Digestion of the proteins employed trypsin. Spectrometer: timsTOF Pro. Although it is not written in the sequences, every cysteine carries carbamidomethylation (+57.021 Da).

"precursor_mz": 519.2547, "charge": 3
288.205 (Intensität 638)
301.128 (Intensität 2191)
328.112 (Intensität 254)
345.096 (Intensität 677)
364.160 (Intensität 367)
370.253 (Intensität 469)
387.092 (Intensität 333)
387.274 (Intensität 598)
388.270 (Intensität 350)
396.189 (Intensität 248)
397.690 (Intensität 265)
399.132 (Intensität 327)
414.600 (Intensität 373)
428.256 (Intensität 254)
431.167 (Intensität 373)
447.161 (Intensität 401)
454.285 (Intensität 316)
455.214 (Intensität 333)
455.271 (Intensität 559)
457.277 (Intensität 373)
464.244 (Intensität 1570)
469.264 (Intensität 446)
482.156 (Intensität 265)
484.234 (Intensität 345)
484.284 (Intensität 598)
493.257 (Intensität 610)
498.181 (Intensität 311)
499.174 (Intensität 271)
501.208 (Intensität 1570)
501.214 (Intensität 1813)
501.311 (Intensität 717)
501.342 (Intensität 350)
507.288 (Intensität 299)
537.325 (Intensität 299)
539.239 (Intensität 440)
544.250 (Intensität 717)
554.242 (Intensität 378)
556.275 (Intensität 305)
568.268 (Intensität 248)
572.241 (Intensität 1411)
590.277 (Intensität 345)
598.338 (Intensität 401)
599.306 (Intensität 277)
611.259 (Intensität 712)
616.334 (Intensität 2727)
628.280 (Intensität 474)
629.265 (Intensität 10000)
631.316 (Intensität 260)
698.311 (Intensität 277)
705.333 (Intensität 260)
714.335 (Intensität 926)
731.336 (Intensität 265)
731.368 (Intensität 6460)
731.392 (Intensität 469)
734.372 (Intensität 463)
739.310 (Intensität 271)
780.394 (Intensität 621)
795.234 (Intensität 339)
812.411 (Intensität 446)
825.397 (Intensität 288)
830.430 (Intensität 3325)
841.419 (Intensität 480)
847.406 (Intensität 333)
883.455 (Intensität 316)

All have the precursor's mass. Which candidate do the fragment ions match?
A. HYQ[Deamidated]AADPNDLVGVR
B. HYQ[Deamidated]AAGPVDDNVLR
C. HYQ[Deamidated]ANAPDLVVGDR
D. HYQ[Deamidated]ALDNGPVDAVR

HYQ[Deamidated]AAGPVDDNVLR, choice B. b and y ions matched to peaks: 3 for A, 12 for B, 2 for C and 2 for D.

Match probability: 98%
Peak labels:
| m/z | ion |
|---|---|
| 288.205 | y2 |
| 301.128 | b2 |
| 387.274 | y3 |
| 464.244 | y8^2+ |
| 484.234 | y9-17^2+ |
| 484.284 | y4-17 |
| 501.208 | b4 |
| 501.311 | y4 |
| 544.250 | a5 |
| 554.242 | b5-18 |
| 572.241 | b5 |
| 598.338 | y5-18 |
| 599.306 | y5-17 |
| 611.259 | b6-18 |
| 616.334 | y5 |
| 629.265 | b6 |
| 714.335 | y6-17 |
| 731.368 | y6 |
| 812.411 | y7-18 |
| 825.397 | b8 |
| 830.430 | y7 |